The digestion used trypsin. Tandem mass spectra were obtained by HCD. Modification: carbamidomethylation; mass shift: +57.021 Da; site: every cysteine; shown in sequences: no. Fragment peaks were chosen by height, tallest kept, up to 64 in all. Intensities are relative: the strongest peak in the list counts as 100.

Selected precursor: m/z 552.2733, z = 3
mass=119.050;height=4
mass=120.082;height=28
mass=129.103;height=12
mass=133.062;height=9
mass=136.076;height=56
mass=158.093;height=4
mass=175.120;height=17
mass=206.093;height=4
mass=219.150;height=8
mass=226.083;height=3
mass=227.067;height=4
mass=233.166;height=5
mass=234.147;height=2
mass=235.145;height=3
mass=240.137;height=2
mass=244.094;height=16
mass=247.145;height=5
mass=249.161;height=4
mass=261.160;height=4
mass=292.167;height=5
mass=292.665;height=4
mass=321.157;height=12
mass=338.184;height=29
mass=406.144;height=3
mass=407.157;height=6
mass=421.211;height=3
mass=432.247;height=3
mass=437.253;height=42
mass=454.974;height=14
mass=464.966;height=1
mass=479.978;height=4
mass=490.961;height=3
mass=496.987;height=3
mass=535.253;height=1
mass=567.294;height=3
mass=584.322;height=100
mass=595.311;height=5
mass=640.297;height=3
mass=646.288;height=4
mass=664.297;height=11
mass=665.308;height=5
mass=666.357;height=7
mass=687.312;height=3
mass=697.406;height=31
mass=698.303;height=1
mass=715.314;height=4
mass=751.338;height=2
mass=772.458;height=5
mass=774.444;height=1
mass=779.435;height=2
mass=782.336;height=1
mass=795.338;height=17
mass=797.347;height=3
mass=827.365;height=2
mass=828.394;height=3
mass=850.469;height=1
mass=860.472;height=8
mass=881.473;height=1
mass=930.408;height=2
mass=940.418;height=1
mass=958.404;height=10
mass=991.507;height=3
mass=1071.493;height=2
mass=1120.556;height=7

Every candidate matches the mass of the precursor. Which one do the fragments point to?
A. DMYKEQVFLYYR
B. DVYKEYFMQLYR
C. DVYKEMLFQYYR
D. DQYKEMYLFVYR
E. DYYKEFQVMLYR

Chosen: D (DQYKEMYLFVYR).

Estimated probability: 0.99
Annotation:
120.08,F immonium
136.08,Y immonium
158.09,y1-NH3
175.12,y1
219.15,int. FV-CO
226.08,b2-H2O
227.07,b2-NH3
233.17,int. LF-CO
244.09,b2
247.15,int. FV
261.16,int. LF
292.17,int. YK
292.67,y4^2
321.16,y2-NH3
338.18,y2
407.16,b3
421.21,int. YKE
437.25,y3
535.25,b4
567.29,y4-NH3
584.32,y4
646.29,b5-H2O
664.30,b5
697.41,y5
795.34,b6
860.47,y6
930.41,a7
958.40,b7
991.51,y7
1071.49,b8
1120.56,y8